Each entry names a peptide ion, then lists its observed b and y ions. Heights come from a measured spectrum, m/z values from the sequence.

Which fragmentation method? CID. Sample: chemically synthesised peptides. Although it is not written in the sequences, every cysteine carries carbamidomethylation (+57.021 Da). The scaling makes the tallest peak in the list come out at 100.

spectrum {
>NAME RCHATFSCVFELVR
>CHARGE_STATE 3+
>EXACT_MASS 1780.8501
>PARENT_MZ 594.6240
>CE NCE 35
#M/Z, Rel. Int. (%), ion
175.119, 3, y1
194.139, 1, y3²⁺
227.603, 4, b3²⁺
263.121, 4, b4²⁺
274.187, 9, y2
313.645, 15, b5²⁺
317.139, 2, b2
332.195, 3, y5²⁺
381.729, 3, y6²⁺
387.179, 20, b6²⁺
387.271, 20, y3
430.695, 20, b7²⁺
454.198, 14, b3
461.744, 5, y7²⁺
505.260, 11, y8²⁺
510.711, 27, b8²⁺
516.314, 30, y4
525.235, 9, b4
560.245, 62, b9²⁺
626.283, 11, b5
629.318, 4, y10²⁺
633.779, 24, b10²⁺
663.382, 100, y5
698.300, 30, b11²⁺
733.366, 5, y12²⁺
754.842, 23, b12²⁺
762.451, 42, y6
773.351, 14, b6
804.377, 25, b13²⁺
813.382, 6, y13²⁺
860.383, 5, b7
922.482, 18, y7
1009.514, 19, y8
1020.414, 3, b8
1119.482, 4, b9
1156.582, 5, y9
1257.630, 2, y10
1328.667, 1, y11
}

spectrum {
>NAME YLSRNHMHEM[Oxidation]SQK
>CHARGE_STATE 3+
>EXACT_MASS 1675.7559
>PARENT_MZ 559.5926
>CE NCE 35
#M/Z, Rel. Int. (%), ion
277.155, 4, b2
362.203, 3, y3
386.198, 22, b6²⁺
388.174, 32, y6²⁺
451.719, 64, b7²⁺
453.694, 50, y7²⁺
509.239, 20, y4
520.248, 44, b8²⁺
520.288, 44, b4
579.245, 3, y9²⁺
584.769, 41, b9²⁺
634.331, 3, b5
638.281, 29, y5
700.812, 100, y11²⁺
701.803, 45, b11²⁺
757.354, 22, y12²⁺
765.832, 100, b12²⁺
771.390, 38, b6
775.340, 69, y6
902.430, 27, b7
906.381, 9, y7
1039.489, 4, b8
}

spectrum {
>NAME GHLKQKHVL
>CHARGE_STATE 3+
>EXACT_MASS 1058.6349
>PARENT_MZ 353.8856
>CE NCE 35
#M/Z, Rel. Int. (%), ion
132.102, 13, y1
154.589, 1, b3²⁺
195.088, 37, b2
218.637, 1, b4²⁺
231.170, 28, y2
282.666, 2, b5²⁺
308.172, 100, b3
312.695, 4, y5²⁺
346.714, 8, b6²⁺
368.229, 16, y3
376.742, 10, y6²⁺
415.243, 26, b7²⁺
433.285, 83, y7²⁺
436.267, 8, b4
464.777, 77, b8²⁺
496.324, 9, y4
501.814, 1, y8²⁺
564.325, 1, b5
624.383, 2, y5
692.420, 7, b6
752.478, 1, y6
829.479, 1, b7
}

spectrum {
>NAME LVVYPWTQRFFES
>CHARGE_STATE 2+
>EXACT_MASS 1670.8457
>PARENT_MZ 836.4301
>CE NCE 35
#M/Z, Rel. Int. (%), ion
235.092, 1, y2
312.228, 11, b3
382.161, 2, y3
407.198, 1, y6²⁺
475.292, 11, b4
529.229, 2, y4
550.762, 1, y8²⁺
572.319, 2, b9²⁺
572.344, 2, b5
599.288, 29, y9²⁺
645.853, 4, b10²⁺
680.820, 34, y10²⁺
685.330, 9, y5
719.388, 15, b11²⁺
730.354, 15, y11²⁺
758.424, 4, b6
783.909, 42, b12²⁺
813.389, 6, y6
859.471, 2, b7
914.437, 8, y7
987.530, 4, b8
1100.516, 5, y8
1143.631, 8, b9
1197.569, 100, y9
1290.699, 8, b10
1360.632, 22, y10
1437.768, 8, b11
1459.700, 7, y11
1558.769, 1, y12
1566.810, 1, b12
}

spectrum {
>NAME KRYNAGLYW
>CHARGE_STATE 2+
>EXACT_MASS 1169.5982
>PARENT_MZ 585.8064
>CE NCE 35
#M/Z, Rel. Int. (%), ion
205.097, 13, y1
285.203, 3, b2
317.177, 1, b5²⁺
345.688, 1, b6²⁺
368.160, 46, y2
402.230, 9, b7²⁺
448.267, 4, b3
481.245, 2, y3
483.761, 100, b8²⁺
521.759, 1, y8²⁺
538.266, 1, y4
562.310, 14, b4
609.303, 1, y5
633.347, 8, b5
690.368, 7, b6
723.346, 1, y6
803.452, 65, b7
886.409, 2, y7
966.516, 32, b8
1042.510, 3, y8
}

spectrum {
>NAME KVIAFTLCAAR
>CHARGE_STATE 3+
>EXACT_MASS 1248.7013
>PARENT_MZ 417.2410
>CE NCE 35
#M/Z, Rel. Int. (%), ion
159.100, 1, y3²⁺
171.131, 2, b3²⁺
175.119, 3, y1
228.171, 1, b2
239.116, 22, y4²⁺
246.156, 9, y2
280.184, 1, b5²⁺
295.658, 22, y5²⁺
317.193, 38, y3
330.708, 10, b6²⁺
341.255, 4, b3
346.181, 19, y6²⁺
387.250, 35, b7²⁺
412.292, 1, b4
419.716, 1, y7²⁺
455.234, 7, y8²⁺
467.265, 28, b8²⁺
477.224, 100, y4
502.784, 16, b9²⁺
511.776, 3, y9²⁺
538.302, 3, b10²⁺
559.360, 19, b5
561.310, 2, y10²⁺
590.308, 13, y5
660.408, 26, b6
691.356, 2, y6
773.492, 9, b7
838.424, 1, y7
909.461, 1, y8
933.523, 1, b8
1004.560, 1, b9
}

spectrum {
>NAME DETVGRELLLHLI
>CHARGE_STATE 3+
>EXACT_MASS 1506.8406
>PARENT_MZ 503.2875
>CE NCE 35
#M/Z, Rel. Int. (%), ion
245.077, 16, b2
245.186, 16, y2
248.168, 1, y4²⁺
304.710, 2, y5²⁺
329.661, 2, b6²⁺
346.124, 6, b3
361.252, 2, y6²⁺
382.245, 3, y3
394.183, 1, b7²⁺
425.773, 1, y7²⁺
445.193, 4, b4
450.725, 9, b8²⁺
495.329, 12, y4
503.824, 1, y8²⁺
507.267, 1, b9²⁺
532.335, 40, y9²⁺
563.809, 1, b10²⁺
581.869, 16, y10²⁺
608.413, 12, y5
632.338, 100, b11²⁺
632.393, 100, y11²⁺
658.315, 1, b6
688.880, 3, b12²⁺
696.914, 1, y12²⁺
721.497, 1, y6
787.358, 2, b7
850.540, 1, y7
900.442, 1, b8
1006.641, 1, y8
1013.526, 1, b9
1063.662, 1, y9
1126.610, 1, b10
}

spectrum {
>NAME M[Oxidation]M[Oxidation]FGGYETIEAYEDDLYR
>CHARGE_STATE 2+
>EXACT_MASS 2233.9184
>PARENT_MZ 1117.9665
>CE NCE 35
#M/Z, Rel. Int. (%), ion
338.182, 2, y2
442.146, 4, b3
451.266, 9, y3
499.168, 2, b4
556.189, 4, b5
566.293, 12, y4
587.257, 1, y9²⁺
681.320, 18, y5
719.253, 6, b6
810.363, 49, y6
840.375, 3, y13²⁺
848.295, 12, b7
897.397, 2, y15²⁺
949.343, 7, b8
970.931, 7, y16²⁺
973.426, 52, y7
1044.449, 80, y17²⁺
1044.463, 80, y8
1062.427, 23, b9
1173.506, 100, y9
1191.470, 11, b10
1262.507, 11, b11
1286.590, 25, y10
1387.638, 37, y11
1425.570, 11, b12
1516.680, 27, y12
1554.613, 5, b13
1669.640, 3, b14
1679.744, 7, y13
1736.765, 7, y14
1784.667, 5, b15
1793.786, 15, y15
1897.751, 2, b16
1940.855, 11, y16
}